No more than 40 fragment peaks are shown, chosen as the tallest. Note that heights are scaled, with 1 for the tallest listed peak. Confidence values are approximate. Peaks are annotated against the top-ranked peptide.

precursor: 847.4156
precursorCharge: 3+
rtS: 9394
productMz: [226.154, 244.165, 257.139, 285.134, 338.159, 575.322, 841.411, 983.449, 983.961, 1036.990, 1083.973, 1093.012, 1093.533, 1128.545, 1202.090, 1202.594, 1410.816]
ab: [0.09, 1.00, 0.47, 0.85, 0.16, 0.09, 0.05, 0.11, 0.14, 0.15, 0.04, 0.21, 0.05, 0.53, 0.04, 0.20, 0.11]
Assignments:
- y(2), 244.165
- y(5), 575.322
- y(15)++, 841.411
- y(20)++, 1093.012
- y(21)++, 1128.545
- y(22)++, 1202.090
- b(2), 285.134
- b(18)++, 983.449
- y(2)-H2O, 226.154
- b(3)-H2O, 338.159
- b(20)-NH3++, 1083.973
- a(2), 257.139
Leading candidate: HFALYGAVEGGRDYNTVDMSLPK
Probability correct: 90%
Modified residues: none | Elemental formula: C113H170N30O35S | Share of listed intensity explained: 85% | Backbone bonds with an ion: 6 of 22 | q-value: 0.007 | Protein match: Periplasmic beta-glucosidase (bglX, Q88N13) | Taxon: Pseudomonas putida | Measured neutral mass: 2539.225 Da | Order taken from the database: L4-V8, E9-D18, M19-L21, P22-K23

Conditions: The sample analysed here came from Pseudomonas putida KT2440. Sample conditions: strain: PaW85 (KT2440 isogenic); material: whole cells; genotype: rluA deletion; medium: M9 glucose + casamino acids; time: mid-log phase. Protease for the digest: trypsin. The mass spectrometer used for acquisition was LTQ Orbitrap XL.